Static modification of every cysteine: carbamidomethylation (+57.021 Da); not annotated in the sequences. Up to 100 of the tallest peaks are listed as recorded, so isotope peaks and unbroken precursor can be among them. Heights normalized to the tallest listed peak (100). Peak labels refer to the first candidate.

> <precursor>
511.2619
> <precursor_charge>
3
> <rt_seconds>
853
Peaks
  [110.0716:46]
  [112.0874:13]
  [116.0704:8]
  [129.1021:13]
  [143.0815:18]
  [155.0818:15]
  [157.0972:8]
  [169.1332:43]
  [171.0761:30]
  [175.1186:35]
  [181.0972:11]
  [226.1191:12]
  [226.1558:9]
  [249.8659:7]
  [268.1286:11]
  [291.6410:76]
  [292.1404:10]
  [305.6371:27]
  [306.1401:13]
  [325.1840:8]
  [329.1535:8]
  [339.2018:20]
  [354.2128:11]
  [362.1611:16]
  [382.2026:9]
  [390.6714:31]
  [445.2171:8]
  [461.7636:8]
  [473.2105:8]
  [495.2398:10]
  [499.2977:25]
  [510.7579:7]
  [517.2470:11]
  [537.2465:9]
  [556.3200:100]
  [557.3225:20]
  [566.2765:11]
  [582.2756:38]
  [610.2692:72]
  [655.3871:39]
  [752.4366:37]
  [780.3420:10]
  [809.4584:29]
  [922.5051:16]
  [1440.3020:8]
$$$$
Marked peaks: 175.12 [y(1) +R]; 499.30 [y(5)]; 556.32 [y(6) +G]; 655.39 [y(7) +V]; 752.44 [y(8) +P]; 809.46 [y(9) +G]; 922.51 [y(10) +P[+15.9949]]; 461.76 [y(10)++]; 329.15 [b(3) +DGR]; 473.21 [b(5) +SG]; 610.27 [b(6) +H]; 305.64 [b(6)++]; 362.16 [b(7)++ +P[+15.9949]]; 780.34 [b(8) +G]; 390.67 [b(8)++]; 517.25 [b(11)++ +PVG]; 445.22 [a(5)]; 582.28 [a(6)]; 129.10 [int VG-CO]; 143.08 [int P[+15.9949]G-CO]; 155.08 [int GP]; 157.10 [int VG]; 171.08 [int P[+15.9949]G]; 226.12 [int GPA]; 268.13 [int P[+15.9949]GP]; 325.18 [int VGPA]; 110.07 [Imm-H]; 112.09 [Imm-R-NH3]; 306.14 [b(6)++ iso1]; 557.32 [y(6) iso1]
Possible peptides:
  DGRSGHP[+15.9949]GPVGPAGVR (90%)
Calculated monoisotopic mass: 1530.7651 Da | Error: -0.8 ppm | Explained intensity: 75% | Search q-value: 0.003 | From protein: Collagen alpha-2(I) chain (Col1a2, P02466) | Residues: 1071-1086 | Order not shown by the fragments: D1-R3, S4-G5, P12-V15

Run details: The specimen is from Rattus rattus. Exploratory bottom-up proteomics of rat limb bones to see how post-mortem conditions affect bone protein decay over short forensic timescales. Whole carcasses and excised fleshed limbs were exposed on a plastic surface, and defleshed bones were buried in soil. Samples were retrieved at intervals over 28 weeks, with 0-week controls. Recorded for this sample: material: limb bone; extract: acid-insoluble guanidine hydrochloride extract. The proteins were cleaved with trypsin. The mass spectrometer used for acquisition was Q Exactive HF.